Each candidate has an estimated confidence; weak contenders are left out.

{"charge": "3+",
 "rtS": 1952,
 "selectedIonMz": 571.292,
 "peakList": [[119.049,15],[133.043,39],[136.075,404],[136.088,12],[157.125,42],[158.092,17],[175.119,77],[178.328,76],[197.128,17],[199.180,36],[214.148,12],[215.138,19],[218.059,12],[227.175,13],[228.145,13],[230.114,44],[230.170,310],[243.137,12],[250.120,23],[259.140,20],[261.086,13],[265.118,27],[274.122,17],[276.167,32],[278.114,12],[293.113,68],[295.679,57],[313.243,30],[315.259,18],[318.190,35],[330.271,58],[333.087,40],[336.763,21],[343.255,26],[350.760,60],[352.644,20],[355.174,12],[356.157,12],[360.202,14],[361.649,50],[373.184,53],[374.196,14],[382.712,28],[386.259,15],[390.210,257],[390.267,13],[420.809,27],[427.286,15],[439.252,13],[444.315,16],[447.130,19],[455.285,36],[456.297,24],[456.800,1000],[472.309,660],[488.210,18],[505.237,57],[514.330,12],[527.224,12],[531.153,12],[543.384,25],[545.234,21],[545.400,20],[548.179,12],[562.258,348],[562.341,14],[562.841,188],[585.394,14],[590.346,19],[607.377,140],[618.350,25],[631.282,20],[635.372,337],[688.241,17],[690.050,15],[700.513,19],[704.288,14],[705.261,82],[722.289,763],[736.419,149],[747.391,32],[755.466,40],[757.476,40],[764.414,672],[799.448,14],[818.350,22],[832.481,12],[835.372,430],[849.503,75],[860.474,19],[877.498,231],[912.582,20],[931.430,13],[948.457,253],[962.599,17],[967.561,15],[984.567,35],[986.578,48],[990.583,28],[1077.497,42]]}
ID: K(+229.16)NYELLC(+57.02)GDNTR (0.60); (+229.16)-KNYELLC(+57.02)GDNTR (0.40)
Protein's organism: Bos taurus | Measured neutral mass: 1710.854 Da
Fragment ions for the first candidate: 722.289 y6, 764.414 b4, 472.309 b2, 835.372 y7, 136.075 immonium Y, 562.258 y5, 635.372 b3, 230.170 intact tag, 390.210 y3, 948.457 y8, 877.498 b5, 736.419 a4, 607.377 a3, 705.261 y6-NH3, 175.119 y1, 849.503 a5, 293.113 int YE, 330.271 a1, 505.237 y4, 373.184 y3-NH3, 361.649 y6++, 1077.497 y9, 333.087 int C(+57.02)GD, 133.043 immonium C(cam), 199.180 int LL-CO, 455.285 b2-NH3, 318.190 b3++, 747.391 b4-NH3, 276.167 y2, 382.712 b4++, 990.583 b6, 265.118 int YE-CO, 618.350 b3-NH3, 250.120 int NY-CO, 818.350 y7-NH3, 545.234 y5-NH3, 259.140 y2-NH3, 352.644 y6-H2O++, 860.474 b5-NH3, 447.130 int C(+57.02)GDN, 488.210 y4-NH3, 274.122 int LC(+57.02), 158.092 y1-NH3, 444.315 a2, 374.196 b4-NH3++, 227.175 int LL, 931.430 y8-NH3, 228.145 b2-NH3++, 439.252 b5++, 278.114 int NY, 218.059 int C(+57.02)G

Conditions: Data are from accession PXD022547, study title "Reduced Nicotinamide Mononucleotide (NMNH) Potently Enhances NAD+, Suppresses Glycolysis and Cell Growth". Source organism: Homo sapiens. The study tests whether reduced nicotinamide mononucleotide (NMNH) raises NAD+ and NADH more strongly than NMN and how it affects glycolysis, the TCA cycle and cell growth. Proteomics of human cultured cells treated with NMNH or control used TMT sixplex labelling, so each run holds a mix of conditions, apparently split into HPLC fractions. Recorded for this sample: material: cultured cells. Proteins were cut into peptides with trypsin. The fragmentation method was HCD, and the measurements were made on Orbitrap Fusion Lumos.